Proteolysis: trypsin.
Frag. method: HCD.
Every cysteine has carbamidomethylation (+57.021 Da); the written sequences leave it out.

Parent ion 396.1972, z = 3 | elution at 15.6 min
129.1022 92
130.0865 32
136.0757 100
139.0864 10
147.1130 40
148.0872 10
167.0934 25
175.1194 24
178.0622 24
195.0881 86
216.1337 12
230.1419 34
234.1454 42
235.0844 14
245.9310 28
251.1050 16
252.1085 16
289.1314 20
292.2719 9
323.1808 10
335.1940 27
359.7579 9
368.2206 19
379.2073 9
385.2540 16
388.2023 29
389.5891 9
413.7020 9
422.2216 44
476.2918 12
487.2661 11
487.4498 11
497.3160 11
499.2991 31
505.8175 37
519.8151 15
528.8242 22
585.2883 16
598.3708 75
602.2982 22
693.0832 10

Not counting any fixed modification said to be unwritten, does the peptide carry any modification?
Modifications to report: none.

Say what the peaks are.
129.1022 y(1)-H2O
130.0865 y(1)-NH3
136.0757 imm Y
147.1130 y(1)
216.1337 y(2)-H2O
234.1454 y(2)
289.1314 b(2)
335.1940 y(3)
388.2023 b(3)
422.2216 y(4)
487.2661 b(4)
585.2883 y(5)
602.2982 b(5)

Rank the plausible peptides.
CKVVDYSTSK (confidence 0.99)

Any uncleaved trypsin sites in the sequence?
1 altogether: after K2.

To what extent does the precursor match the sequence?
The theoretical value, m/z 396.1973, yields a relative error of -0.2 ppm.